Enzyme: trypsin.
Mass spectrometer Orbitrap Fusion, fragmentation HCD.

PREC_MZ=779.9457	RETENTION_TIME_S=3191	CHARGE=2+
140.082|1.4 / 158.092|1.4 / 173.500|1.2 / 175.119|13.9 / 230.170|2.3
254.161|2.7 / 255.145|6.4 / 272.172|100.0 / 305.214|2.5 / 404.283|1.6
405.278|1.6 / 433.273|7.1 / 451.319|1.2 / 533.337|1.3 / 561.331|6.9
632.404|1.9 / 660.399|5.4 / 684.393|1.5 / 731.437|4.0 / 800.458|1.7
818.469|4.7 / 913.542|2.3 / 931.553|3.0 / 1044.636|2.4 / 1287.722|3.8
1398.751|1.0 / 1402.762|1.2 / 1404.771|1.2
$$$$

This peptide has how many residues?
12 residues long.

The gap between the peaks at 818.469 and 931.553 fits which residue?
gap=113.084; residue=leucine or isoleucine (L/I); residue mass=113.084

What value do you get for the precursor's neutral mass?
A neutral mass of 1557.877 Da follows from (m/z − 1.00728) × 2.

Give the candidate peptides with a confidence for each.
[+304.2071]-QQVASLIGADPR (high)

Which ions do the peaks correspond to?
158.09 y1-17, 175.12 y1, 254.16 y2-18, 255.15 y2-17, 272.17 y2, 305.21 whole tag, 405.28 a1, 433.27 b1, 533.34 a2, 561.33 b2, 632.40 a3, 660.40 b3, 731.44 b4, 800.46 b5-18, 818.47 b5, 913.54 b6-18, 931.55 b6, 1044.64 b7, 1287.72 b10

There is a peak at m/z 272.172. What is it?
m/z 272.172 is assigned as y2, that is, the last 2 residues (PR), charge 1+.

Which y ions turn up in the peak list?
y1 and y2.

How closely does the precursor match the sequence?
Theory gives m/z 779.9472; the error is then -2.0 ppm.